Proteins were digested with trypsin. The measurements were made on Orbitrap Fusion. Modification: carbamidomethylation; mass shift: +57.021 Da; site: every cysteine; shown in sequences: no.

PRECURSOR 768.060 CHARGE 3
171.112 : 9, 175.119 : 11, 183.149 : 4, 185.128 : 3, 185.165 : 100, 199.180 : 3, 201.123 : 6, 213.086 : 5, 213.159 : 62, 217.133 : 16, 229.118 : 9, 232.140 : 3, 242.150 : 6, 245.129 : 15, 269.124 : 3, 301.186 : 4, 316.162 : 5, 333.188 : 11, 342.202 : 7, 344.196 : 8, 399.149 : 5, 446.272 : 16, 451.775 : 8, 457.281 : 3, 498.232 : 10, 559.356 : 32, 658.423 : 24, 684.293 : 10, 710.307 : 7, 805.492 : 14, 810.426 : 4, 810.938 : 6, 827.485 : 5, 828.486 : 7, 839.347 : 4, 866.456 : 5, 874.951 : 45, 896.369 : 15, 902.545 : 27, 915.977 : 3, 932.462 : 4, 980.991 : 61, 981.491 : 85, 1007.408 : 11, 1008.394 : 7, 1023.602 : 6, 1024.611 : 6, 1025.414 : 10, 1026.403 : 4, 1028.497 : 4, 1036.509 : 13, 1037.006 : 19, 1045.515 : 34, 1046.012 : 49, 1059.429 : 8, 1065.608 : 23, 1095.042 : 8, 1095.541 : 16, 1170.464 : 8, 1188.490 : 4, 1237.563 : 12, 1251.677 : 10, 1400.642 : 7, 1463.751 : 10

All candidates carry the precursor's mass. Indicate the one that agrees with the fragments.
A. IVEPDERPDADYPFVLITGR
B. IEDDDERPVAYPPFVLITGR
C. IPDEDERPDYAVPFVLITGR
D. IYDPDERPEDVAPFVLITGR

A, peptide IVEPDERPDADYPFVLITGR. For the b and y ions, the match counts are 22 for A, 11 for B, 11 for C and 11 for D.

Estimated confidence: 99%
Labelled peaks: a2 (185.165), y17(2+) iso1 (981.491), b2 (213.159), y17(2+) (980.991), y18(2+) iso1 (1046.012), y15(2+) (874.951), y18(2+) (1045.515), y5 (559.356), y8 (902.545), y6 (658.423), y9 (1065.608), y18-NH3(2+) (1037.006), y4 (446.272), y19(2+) iso1 (1095.541), internal PF-CO (217.133), internal PF (245.129), y7 (805.492), y18-H2O(2+) (1036.509), b11 (1237.563), y3 (333.188), y1 (175.119), y11 (1251.677), internal PDER (498.232), y13 (1463.751), internal VE (229.118), y19(2+) (1095.042), y8(2+) (451.775), internal PFV (344.196), internal PDERPD (710.307), b12 (1400.642), b3 (342.202), internal VE-CO (201.123), y3-NH3 (316.162), internal PD (213.086), internal PDAD (399.149), y14(2+) (810.426), y16(2+) (932.462), y2 (232.140), internal PFVL (457.281)